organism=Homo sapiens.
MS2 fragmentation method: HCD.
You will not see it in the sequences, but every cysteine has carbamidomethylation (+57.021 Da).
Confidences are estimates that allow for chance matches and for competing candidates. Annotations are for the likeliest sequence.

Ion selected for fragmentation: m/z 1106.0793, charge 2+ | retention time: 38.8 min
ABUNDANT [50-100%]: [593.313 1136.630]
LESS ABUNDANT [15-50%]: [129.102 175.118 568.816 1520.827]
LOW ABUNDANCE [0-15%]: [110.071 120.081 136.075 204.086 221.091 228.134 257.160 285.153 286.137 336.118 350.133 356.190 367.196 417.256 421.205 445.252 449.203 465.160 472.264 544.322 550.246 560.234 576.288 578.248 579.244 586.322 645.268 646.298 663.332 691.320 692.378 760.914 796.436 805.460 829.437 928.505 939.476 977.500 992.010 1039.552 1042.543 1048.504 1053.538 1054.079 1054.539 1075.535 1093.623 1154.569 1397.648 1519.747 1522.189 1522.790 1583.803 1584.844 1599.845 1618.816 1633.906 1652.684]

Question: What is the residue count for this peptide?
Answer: Peptide length = 20 residues.

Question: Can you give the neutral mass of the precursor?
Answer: 2210.144 Da = 2 × (m/z − 1.00728).

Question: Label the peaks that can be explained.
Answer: imm. H at 110.071 | imm. Y at 136.075 | y1 at 175.118 | internal GY at 221.091 | b3 at 286.137 | internal DGY at 336.118 | internal GYE at 350.133 | a4 at 421.205 | internal LPPH at 445.252 | b4 at 449.203 | internal DGYE at 465.160 | internal PPHLV at 544.322 | a5 at 550.246 | b5-H2O at 560.234 | y10++ at 568.816 | y5-NH3 at 576.288 | b5 at 578.248 | y5 at 593.313 | a6 at 663.332 | b6 at 691.320 | y6 at 692.378 | y14++ at 760.914 | y7 at 805.460 | y18++ at 992.010 | y9 at 1039.552 | b10 at 1075.535 | y10 at 1136.630 | b11-H2O at 1154.569 | b14 at 1519.747 | y14 at 1520.827 | b15 at 1618.816 | y15 at 1633.906

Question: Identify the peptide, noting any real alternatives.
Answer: LDGYELPSSLPPHLVPPSHR, confident

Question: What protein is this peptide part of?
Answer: EH domain-containing protein 4 (EHD4, Q9H223), residues 515 to 534.